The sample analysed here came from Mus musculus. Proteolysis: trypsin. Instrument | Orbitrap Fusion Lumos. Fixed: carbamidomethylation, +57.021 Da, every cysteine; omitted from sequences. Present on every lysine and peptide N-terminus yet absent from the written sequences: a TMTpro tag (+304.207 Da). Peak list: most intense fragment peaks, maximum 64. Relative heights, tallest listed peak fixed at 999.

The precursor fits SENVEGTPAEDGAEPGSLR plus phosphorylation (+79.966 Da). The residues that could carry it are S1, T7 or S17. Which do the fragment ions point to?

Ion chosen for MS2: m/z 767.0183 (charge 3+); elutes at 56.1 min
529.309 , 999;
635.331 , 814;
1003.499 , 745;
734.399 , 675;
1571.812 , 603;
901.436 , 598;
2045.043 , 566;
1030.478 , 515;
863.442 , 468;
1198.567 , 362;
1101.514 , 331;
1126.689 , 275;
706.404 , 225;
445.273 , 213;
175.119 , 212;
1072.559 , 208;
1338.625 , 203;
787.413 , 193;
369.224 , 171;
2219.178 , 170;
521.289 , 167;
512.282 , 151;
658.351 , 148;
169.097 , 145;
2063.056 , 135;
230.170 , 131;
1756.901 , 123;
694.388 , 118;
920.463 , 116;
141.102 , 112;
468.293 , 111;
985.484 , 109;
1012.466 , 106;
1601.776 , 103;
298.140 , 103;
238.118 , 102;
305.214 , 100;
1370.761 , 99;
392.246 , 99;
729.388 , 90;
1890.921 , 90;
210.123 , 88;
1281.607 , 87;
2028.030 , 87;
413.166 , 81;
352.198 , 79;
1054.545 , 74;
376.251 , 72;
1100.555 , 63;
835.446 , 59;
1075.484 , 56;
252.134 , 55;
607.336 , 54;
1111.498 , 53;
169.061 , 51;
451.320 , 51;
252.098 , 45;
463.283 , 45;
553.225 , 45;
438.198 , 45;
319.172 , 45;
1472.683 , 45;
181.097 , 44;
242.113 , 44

Result: site T7, SENVEGT[Phospho]PAEDGAEPGSLR. Fits T7, not S1: b3 at 635.331, b4 at 734.399 and b5 at 863.442. Placement on T7 fits y5 at 529.309, y9 at 901.436 and y10 at 1030.478; placement on S17 does not.

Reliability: 99%
Interpreted peaks:
mz,ion
529.31,y5
635.33,b3
1003.50,b7-H3PO4
734.40,b4
901.44,y9
1030.48,y10
863.44,b5
1198.57,y12
1101.51,y11
706.40,a4
175.12,y1
1338.63,y14-H3PO4
521.29,b2
512.28,y5-NH3
658.35,y6
169.10,int PA
920.46,b6
141.10,int PA-CO
1012.47,y10-H2O
298.14,int PAE
305.21,tag ion
392.25,b1
729.39,y7
1281.61,y13-H3PO4
413.17,int PAED
1100.56,b8-H3PO4
835.45,a5
607.34,a3
1472.68,b12-H3PO4
242.11,int PGS